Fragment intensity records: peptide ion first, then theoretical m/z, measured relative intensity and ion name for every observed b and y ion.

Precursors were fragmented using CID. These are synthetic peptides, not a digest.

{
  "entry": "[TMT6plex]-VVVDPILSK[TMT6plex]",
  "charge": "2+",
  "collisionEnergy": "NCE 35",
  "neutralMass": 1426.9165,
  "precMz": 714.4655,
  "productMz": [1099.6924,1052.6553,1000.6240,965.6233,901.5556,852.5392,786.5287,739.4551,689.4759,642.4024,576.3918,527.3754,463.3078,428.3070,376.2757,329.2386],
  "i": [21,2,17,6,20,6,94,2,2,100,14,17,17,27,7,22],
  "assignment": ["y8","b8","y7","b7","y6","b6","y5","b5","y4","b4","y3","b3","y2","b2","y1","b1"]
}

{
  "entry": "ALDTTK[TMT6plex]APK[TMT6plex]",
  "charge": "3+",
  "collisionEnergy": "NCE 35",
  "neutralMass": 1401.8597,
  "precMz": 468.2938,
  "productMz": [930.5458,609.8765,552.3631,544.3656,514.3029,502.2508,473.3285,451.3154,430.2580,401.2031,376.2757,300.1554,272.6864,237.1679,185.1284],
  "i": [2,17,8,42,5,11,100,24,65,11,24,5,3,10,3],
  "assignment": ["b7","y7^2+","y6^2+","y3","b8^2+","b5","y2","y4^2+","b6^2+","b4","y1","b3","y3^2+","y2^2+","b2"]
}

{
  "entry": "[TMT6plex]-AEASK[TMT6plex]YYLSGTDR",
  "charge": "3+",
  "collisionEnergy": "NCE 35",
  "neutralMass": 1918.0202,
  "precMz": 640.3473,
  "productMz": [974.4578,872.9615,811.3945,809.9174,764.9242,745.3961,736.4135,709.8775,692.8975,666.3615,648.3311,588.3190,554.8238,535.2471,501.2870,487.7325,473.2921,448.2150,430.2499,301.2073],
  "i": [4,100,7,13,9,24,10,7,33,2,5,3,28,8,3,2,17,4,9,4],
  "assignment": ["y8","b12^2+","y7","y12^2+","b10^2+","y11^2+","b9^2+","y10^2+","b8^2+","y9^2+","y6","b4","b6^2+","y5","b3","y8^2+","b5^2+","y4","b2","b1"]
}

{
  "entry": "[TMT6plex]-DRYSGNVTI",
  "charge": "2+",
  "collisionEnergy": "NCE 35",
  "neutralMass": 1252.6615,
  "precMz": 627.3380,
  "productMz": [1122.5741,1021.5264,922.4580,909.4789,808.4151,753.3777,664.3616,561.7907,511.2668,503.2824,501.2982,461.7326,404.7112,376.2004,345.1971,332.2180,233.1496],
  "i": [2,19,10,14,1,1,1,100,43,5,4,38,2,2,12,1,8],
  "assignment": ["b8","b7","b6","y8","b5","y7","b3","b8^2+","b7^2+","y5","b2","b6^2+","b5^2+","b4^2+","b1","y3","y2"]
}

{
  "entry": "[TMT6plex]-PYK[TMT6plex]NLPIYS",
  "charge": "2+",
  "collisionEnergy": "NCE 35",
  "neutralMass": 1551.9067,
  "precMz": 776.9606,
  "productMz": [1284.8080,1074.6711,1063.6349,961.5871,847.5442,724.4393,642.9077,592.3341,586.3656,537.8392,481.2972,479.2500,269.1132],
  "i": [1,23,2,6,2,67,100,1,15,63,20,6,2],
  "assignment": ["b7","b5","y7","b4","b3","b8^2+","b7^2+","y5","b6^2+","b5^2+","b4^2+","y4","y2"]
}

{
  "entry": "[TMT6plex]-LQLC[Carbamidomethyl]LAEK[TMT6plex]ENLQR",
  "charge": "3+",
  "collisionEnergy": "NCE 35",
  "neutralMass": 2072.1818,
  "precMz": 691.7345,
  "productMz": [1489.7994,1329.7688,1216.6847,1145.6476,1057.5913,1016.6050,950.0424,928.5488,886.0131,865.9747,857.5116,829.4710,801.9454,772.4495,745.4034,744.4276,707.9282,665.3880,659.3471,608.8460,584.3969,573.3275,530.3045,508.8062,471.3128,416.2616,343.2543,303.1775],
  "i": [2,2,7,7,26,7,100,15,35,72,43,48,22,74,26,28,28,11,13,11,17,9,41,46,28,4,17,2],
  "assignment": ["y10","y9","y8","y7","b7","y6","b12^2+","b6","b11^2+","y12^2+","b5","b10^2+","y11^2+","b9^2+","y10^2+","b4","b8^2+","y9^2+","y5","y8^2+","b3","y7^2+","y4","y6^2+","b2","y3","b1","y2"]
}

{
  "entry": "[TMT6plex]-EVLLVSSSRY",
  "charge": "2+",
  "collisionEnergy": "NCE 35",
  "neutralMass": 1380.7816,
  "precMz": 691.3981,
  "productMz": [1044.6139,1023.5833,957.5818,924.5149,870.5498,811.4308,783.5178,698.3468,684.4493,600.8611,599.2784,571.3653,512.2463,458.2812,425.2143,359.2128,338.1823],
  "i": [4,32,3,33,12,26,43,15,32,100,21,45,7,29,3,32,2],
  "assignment": ["b8","y9","b7","y8","b6","y7","b5","y6","b4","b9^2+","y5","b3","y4","b2","y3","b1","y2"]
}

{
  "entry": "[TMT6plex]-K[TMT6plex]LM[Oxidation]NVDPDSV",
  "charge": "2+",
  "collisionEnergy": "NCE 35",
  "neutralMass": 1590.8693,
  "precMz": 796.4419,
  "productMz": [1175.6858,1060.6589,737.9024,700.5121,694.3864,636.8729,588.3466,587.4281,532.2249,530.8331,417.1980],
  "i": [9,3,7,2,28,2,100,7,2,4,5],
  "assignment": ["b6","b5","b9^2+","b2","b8^2+","b7^2+","b6^2+","b1","y5","b5^2+","y4"]
}

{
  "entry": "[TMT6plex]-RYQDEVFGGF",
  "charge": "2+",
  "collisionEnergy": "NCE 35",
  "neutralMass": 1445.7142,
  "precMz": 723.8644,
  "productMz": [1281.6425,1224.6211,1167.5996,1061.4574,1020.5312,921.4628,792.4202,677.3932,655.3086,641.3249,612.8141,584.3034,549.3347,526.2660,510.7692,461.2350,427.1976,386.2713,280.1292,223.1077],
  "i": [5,6,16,1,46,30,63,12,7,100,71,76,5,3,56,80,17,7,6,5],
  "assignment": ["b9","b8","b7","y9","b6","b5","b4","b3","y6","b9^2+","b8^2+","b7^2+","b2","y5","b6^2+","b5^2+","y4","b1","y3","y2"]
}

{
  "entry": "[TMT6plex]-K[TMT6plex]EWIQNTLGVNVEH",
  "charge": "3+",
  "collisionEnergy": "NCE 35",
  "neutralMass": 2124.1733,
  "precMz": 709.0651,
  "productMz": [1471.8673,1257.7356,1143.6926,1015.6341,985.5592,982.4952,921.0379,902.5500,871.5037,868.4523,814.4822,767.4046,764.9481,736.4373,716.4707,679.8953,654.3206,629.3714,597.2991,587.4281,572.3500,508.3207,498.2307,451.7787,384.1878,358.7390,285.1194],
  "i": [1,1,2,3,100,2,46,2,62,2,37,3,26,23,2,14,5,11,1,2,8,4,3,5,2,5,3],
  "assignment": ["b8","b6","b5","b4","b13^2+","y9","b12^2+","b3","b11^2+","y8","b10^2+","y7","b9^2+","b8^2+","b2","b7^2+","y6","b6^2+","y5","b1","b5^2+","b4^2+","y4","b3^2+","y3","b2^2+","y2"]
}

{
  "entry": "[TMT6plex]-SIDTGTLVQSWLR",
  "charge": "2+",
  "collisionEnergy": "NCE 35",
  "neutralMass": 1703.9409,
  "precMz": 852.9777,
  "productMz": [1530.8365,1417.7524,1388.7533,1275.6692,1231.6731,1160.6422,1144.6411,1059.5946,1016.5825,1002.5731,917.5141,901.5254,804.4301,788.4413,703.3824,689.3729,646.3609,561.3143,545.3132,474.2823,430.2863,317.2022,288.2030],
  "i": [8,3,11,19,7,100,12,19,21,6,20,8,12,10,6,9,7,6,82,2,10,13,1],
  "assignment": ["b12","b11","y12","y11","b10","y10","b9","y9","b8","y8","b7","y7","b6","y6","b5","y5","b4","y4","b3","y3","b2","b1","y2"]
}

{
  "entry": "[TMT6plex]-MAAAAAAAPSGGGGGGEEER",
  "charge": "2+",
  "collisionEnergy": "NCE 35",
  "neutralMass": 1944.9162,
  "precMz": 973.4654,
  "productMz": [1771.8119,1642.7693,1585.7201,1514.6830,1513.7267,1443.6459,1372.6088,1301.5717,1230.5345,1213.6196,1159.4974,1099.5768,1088.4603,1042.5553,991.4075,955.5233,904.3755,858.4705,847.3541,790.3326,787.4333,733.3111,716.3962,676.2897,645.3591,574.3220,503.2849,433.2041,432.2478,361.2107,304.1616],
  "i": [4,3,10,9,3,12,21,35,35,1,35,1,100,2,3,5,8,69,4,2,61,2,49,3,43,31,25,8,13,13,4],
  "assignment": ["b19","b18","y19","y18","b17","y17","y16","y15","y14","b13","y13","b11","y12","b10","y11","b9","y10","b8","y9","y8","b7","y7","b6","y6","b5","b4","b3","y3","b2","b1","y2"]
}

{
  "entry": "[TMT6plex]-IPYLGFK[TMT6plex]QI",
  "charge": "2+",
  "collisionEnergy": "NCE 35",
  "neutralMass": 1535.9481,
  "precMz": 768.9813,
  "productMz": [1194.7084,1097.6556,934.5923,920.5443,821.5082,716.4544,703.4340,639.4047,617.4184,603.3704,597.8578,343.2543],
  "i": [100,2,7,2,14,5,10,6,4,3,9,27],
  "assignment": ["y8","y7","y6","b6","y5","b4","b8^2+","b7^2+","y3","b3","y8^2+","b1"]
}